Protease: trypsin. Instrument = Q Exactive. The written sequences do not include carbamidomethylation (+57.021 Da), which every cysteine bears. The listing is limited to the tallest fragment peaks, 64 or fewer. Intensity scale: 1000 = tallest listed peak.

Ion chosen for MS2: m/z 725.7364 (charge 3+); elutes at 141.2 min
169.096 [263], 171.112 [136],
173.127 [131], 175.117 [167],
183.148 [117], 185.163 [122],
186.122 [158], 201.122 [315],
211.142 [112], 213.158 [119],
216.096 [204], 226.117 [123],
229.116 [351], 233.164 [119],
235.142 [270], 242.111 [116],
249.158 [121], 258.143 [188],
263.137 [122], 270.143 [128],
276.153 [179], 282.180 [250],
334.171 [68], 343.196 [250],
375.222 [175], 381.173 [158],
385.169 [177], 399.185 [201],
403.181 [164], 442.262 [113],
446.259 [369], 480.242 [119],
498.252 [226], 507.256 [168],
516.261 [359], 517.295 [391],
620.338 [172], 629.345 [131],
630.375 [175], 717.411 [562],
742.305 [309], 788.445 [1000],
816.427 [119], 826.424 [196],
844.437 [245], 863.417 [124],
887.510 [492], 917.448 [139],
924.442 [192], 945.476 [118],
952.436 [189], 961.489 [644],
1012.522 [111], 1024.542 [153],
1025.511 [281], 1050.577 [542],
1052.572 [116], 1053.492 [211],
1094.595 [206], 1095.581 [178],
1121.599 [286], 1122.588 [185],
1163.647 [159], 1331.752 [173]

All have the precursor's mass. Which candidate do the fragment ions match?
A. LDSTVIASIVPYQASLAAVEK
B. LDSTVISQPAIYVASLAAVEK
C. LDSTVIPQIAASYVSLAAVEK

B; LDSTVISQPAIYVASLAAVEK.

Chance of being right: 99%
Peak assignments: 169.096 [internal-PA]; 171.112 [internal-VA]; 185.163 [internal-VI-CO]; 201.122 [a2]; 213.158 [internal-VI]; 216.096 [internal-SQ]; 226.117 [internal-QP]; 229.116 [b2]; 235.142 [internal-YV-CO]; 258.143 [y2-H2O]; 263.137 [internal-YV]; 276.153 [y2]; 282.180 [internal-PAI]; 334.171 [internal-YVA]; 343.196 [internal-ASLA]; 375.222 [y3]; 399.185 [b4-H2O]; 403.181 [internal-DSTV]; 446.259 [y4]; 498.252 [b5-H2O]; 516.261 [b5]; 517.295 [y5]; 629.345 [b6]; 630.375 [y6]; 717.411 [y7]; 788.445 [y8]; 826.424 [b8-H2O]; 844.437 [b8]; 887.510 [y9]; 1012.522 [b10]; 1050.577 [y10]; 1163.647 [y11]; 1331.752 [y13]